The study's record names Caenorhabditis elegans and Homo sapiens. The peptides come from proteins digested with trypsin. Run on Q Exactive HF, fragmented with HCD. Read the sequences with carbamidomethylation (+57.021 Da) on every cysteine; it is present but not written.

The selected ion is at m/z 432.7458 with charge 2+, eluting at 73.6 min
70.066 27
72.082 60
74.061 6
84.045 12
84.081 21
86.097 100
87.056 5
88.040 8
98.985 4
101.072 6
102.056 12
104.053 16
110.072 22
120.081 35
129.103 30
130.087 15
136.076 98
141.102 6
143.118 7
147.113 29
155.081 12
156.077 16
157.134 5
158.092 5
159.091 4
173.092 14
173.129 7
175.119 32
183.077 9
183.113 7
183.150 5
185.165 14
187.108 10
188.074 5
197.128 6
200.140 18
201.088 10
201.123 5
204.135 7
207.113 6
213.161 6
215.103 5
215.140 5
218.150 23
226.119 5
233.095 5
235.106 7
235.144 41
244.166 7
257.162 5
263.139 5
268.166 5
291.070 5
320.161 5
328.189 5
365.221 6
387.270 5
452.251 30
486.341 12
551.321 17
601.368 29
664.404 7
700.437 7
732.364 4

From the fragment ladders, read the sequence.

The precursor at m/z 432.7458 with charge 2+ has a neutral mass of 863.477 Da.

y series, reading in from the C-terminus, initial value water plus a proton (19.018):
y1 147.113: +128.095 = K
y2 218.150: +71.037 = A
y3 365.221: +147.071 = F
y4 452.251: +87.030 = S
y5 551.321: +99.070 = V
y6 664.404: +113.083 = L/I
Interval from the last y ion to the full peptide (MH+): 200.08 = tentatively A + E, order unknown

Reading, N- to C-terminus: <200.08>LVSFAK (unresolved stretches are given as masses). L stands for leucine or isoleucine, which have the same mass.

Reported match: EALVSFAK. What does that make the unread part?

200.08 = EA (calculated 200.080)
Its calculated mass is 863.475 Da, and the precursor gives 863.477.

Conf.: 99%
Assigned peaks: immonium V = 72.082; immonium E-H2O = 84.045; immonium K-NH3 = 84.081; immonium L/I = 86.097; a1 = 102.056; immonium F = 120.081; y1-H2O = 129.103; y1-NH3 = 130.087; y1 = 147.113; a2 = 173.092; b2-H2O = 183.077; y2-H2O = 200.140; b2 = 201.088; y2-NH3 = 201.123; y2 = 218.150; y3 = 365.221; y4 = 452.251; y5 = 551.321; y6 = 664.404